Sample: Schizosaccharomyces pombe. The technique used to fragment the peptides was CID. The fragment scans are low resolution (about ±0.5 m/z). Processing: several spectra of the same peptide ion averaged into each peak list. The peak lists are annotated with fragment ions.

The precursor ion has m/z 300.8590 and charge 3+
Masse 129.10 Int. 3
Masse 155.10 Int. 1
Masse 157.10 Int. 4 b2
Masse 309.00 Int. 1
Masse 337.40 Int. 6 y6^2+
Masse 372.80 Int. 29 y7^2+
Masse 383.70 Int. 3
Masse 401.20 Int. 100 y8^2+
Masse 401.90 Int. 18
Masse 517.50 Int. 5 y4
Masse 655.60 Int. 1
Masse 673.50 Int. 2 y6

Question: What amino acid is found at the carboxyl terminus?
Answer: That is lysine (K).

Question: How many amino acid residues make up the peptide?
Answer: Number of residues: 9.

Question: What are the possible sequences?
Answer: VGAGVTRLK, high

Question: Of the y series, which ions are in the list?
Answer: y4, y6, y7 and y8.